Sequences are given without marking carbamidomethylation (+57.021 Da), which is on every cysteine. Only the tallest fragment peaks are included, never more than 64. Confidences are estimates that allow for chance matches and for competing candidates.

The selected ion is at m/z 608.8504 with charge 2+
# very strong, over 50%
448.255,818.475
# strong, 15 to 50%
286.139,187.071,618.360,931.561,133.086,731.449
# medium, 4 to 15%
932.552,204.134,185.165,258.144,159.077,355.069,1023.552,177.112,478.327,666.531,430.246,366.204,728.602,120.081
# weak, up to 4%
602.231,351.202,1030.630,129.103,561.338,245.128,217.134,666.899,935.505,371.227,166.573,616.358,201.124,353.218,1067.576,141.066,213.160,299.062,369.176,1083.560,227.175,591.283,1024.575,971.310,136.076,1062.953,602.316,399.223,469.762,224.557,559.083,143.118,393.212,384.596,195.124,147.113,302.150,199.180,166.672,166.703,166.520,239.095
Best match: GEVISLGLPFGK (very strong)
PTMs: none
Calculated monoisotopic mass: 1215.6863 Da
Backbone bonds with an ion: 10 of 11
Neutral mass: 1215.686 Da
Explained peaks:
147.113  y1
204.134  y2
351.202  y3
448.255  y4
561.338  y5
618.360  y6
731.449  y7
818.475  y8
931.561  y9
1030.630  y10
187.071  b2
286.139  b3
399.223  b4
129.103  y1-H2O
430.246  y4-H2O
159.077  a2
258.144  a3
371.227  a4
185.165  internal VI-CO
201.124  internal IS
213.160  internal VI
217.134  internal PF-CO
245.128  internal PF
302.150  internal PFG
120.081  imm(F)

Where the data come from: The sample was taken from Homo sapiens. Conditions of this sample: run type: fraction series; strain: HEK293; material: cells; dose: 25 µg peptide; fraction: 04. Ions fragmented via HCD.